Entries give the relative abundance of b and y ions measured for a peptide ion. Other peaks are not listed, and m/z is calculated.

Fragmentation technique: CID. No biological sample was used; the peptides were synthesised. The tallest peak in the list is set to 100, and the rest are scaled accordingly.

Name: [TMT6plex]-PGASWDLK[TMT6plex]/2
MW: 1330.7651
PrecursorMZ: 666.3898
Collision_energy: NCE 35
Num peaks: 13
376.276 32 y_1
384.244 11 b_2
455.282 17 b_3
489.360 99 y_2
542.314 14 b_4
604.387 16 y_3
728.393 7 b_5
790.466 15 y_4
843.420 100 b_6
877.498 25 y_5
948.535 8 y_6
956.504 12 b_7
1005.557 8 y_7

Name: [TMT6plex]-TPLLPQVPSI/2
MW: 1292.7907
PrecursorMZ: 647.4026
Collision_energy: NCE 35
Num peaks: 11
219.134 1 y_2
316.187 46 y_3
331.218 2 b_1
415.255 3 y_4
541.355 4 b_3
640.366 11 y_6
654.439 24 b_4
753.451 2 y_7
879.550 3 b_6
963.587 2 y_9
978.619 100 b_7

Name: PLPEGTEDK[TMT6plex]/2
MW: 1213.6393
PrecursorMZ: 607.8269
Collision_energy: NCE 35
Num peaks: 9
376.276 3 y_1
491.303 3 y_2
494.261 4 b_5
502.759 100 y_7++
559.301 3 y_8++
620.345 2 y_3
721.393 2 y_4
778.414 5 y_5
1004.510 6 y_7

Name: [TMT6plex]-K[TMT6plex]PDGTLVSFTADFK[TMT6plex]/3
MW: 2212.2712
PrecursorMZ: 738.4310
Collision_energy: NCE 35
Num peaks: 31
294.218 4 b_1++
376.276 16 y_1
400.258 96 b_3++
428.768 3 b_4++
479.266 25 y_6++
523.344 84 y_2
535.834 56 b_6++
572.316 2 y_8++
585.368 68 b_7++
587.428 17 b_1
628.884 47 b_8++
638.371 46 y_3
679.382 6 y_10++
684.481 1 b_2
702.419 19 b_9++
709.408 49 y_4
752.942 44 b_10++
788.461 24 b_11++
799.508 11 b_3
810.456 54 y_5
813.932 3 y_13++
845.974 100 b_12++
919.509 17 b_13++
957.524 26 y_6
1044.556 47 y_7
1070.661 7 b_6
1143.625 10 y_8
1169.729 8 b_7
1256.709 5 y_9
1414.778 14 y_11
1626.858 2 y_13

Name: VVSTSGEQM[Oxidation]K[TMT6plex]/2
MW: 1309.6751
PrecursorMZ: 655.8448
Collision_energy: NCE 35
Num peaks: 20
199.144 2 b_2
286.176 3 b_3
376.276 24 y_1
387.224 2 b_4
419.221 3 y_5++
462.737 12 y_6++
474.256 4 b_5
513.260 25 y_7++
523.311 18 y_2
531.277 3 b_6
556.776 100 y_8++
606.311 9 y_9++
651.370 1 y_3
780.412 13 y_4
788.378 7 b_8
837.434 33 y_5
924.466 22 y_6
935.414 10 b_9
1025.513 4 y_7
1112.546 14 y_8